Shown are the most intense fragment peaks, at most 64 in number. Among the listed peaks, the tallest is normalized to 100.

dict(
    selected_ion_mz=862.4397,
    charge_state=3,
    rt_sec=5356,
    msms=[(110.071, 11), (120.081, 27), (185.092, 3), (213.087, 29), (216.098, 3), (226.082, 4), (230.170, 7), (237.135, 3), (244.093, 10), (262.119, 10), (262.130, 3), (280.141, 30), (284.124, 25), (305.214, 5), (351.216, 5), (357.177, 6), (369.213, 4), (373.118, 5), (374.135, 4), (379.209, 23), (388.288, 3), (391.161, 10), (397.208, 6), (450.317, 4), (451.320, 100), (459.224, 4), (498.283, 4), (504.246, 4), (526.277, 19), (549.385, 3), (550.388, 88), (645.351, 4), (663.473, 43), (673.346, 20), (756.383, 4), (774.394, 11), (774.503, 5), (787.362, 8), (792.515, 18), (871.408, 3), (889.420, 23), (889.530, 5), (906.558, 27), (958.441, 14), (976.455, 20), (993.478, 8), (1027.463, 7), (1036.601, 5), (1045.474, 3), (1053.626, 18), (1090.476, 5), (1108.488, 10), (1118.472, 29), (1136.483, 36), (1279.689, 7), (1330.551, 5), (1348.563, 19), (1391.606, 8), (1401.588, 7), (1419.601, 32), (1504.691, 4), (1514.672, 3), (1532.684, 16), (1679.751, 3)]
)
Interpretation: AAHVFFTDSC[Carbamidomethyl]PDALFNELVK[TMTpro]
Chance of being right: 0.99
Alternatives: nothing close
Mods: carbamidomethylation on C10 and a TMTpro tag on K20 | Molecular formula: C112[13C]7H178N26[15N]2O34S | Theoretical neutral mass: 2584.2957 Da | Matched intensity: 93% | Bonds covered: 16 of 19 | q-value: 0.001 | Observed mass: 2584.297 Da | Order not shown by the fragments: A1-H3, P11-D12
Interpreted peaks: 451.320 -> y1; 550.388 -> y2; 663.473 -> y3; 792.515 -> y4; 906.558 -> y5; 1053.626 -> y6; 280.141 -> b3; 379.209 -> b4; 526.277 -> b5; 673.346 -> b6; 774.394 -> b7; 889.420 -> b8; 976.455 -> b9; 1136.483 -> b10; 1348.563 -> b12; 1419.601 -> b13; 1532.684 -> b14; 1679.751 -> b15; 774.503 -> y4-18; 889.530 -> y5-17; 1036.601 -> y6-17; 262.130 -> b3-18; 756.383 -> b7-18; 871.408 -> b8-18; 958.441 -> b9-18; 1118.472 -> b10-18; 1330.551 -> b12-18; 1401.588 -> b13-18; 1514.672 -> b14-18; 351.216 -> a4; 498.283 -> a5; 645.351 -> a6; 1108.488 -> a10; 1391.606 -> a13; 1504.691 -> a14; 185.092 -> int. PD-28; 213.087 -> int. PD; 216.098 -> int. NE-28; 226.082 -> int. NE-18; 237.135 -> int. HV; 244.093 -> int. NE; 262.119 -> int. FN; 284.124 -> int. PDA; 357.177 -> int. NEL; 373.118 -> int. C[Carbamidomethyl]PD; 391.161 -> int. FNE; 397.208 -> int. PDAL; 504.246 -> int. LFNE; 110.071 -> immonium H; 120.081 -> immonium F; 305.214 -> intact tag

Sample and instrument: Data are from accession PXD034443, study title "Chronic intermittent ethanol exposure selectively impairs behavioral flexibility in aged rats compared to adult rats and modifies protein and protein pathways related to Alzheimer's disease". The analysed material came from Rattus norvegicus. Sample conditions: material: hippocampus; time: young adult (8 weeks old at start); tmt mix: ethanol gavage and water gavage rats; fraction: 24. The digesting enzyme was trypsin. Mass spectrometer used: Q Exactive HF.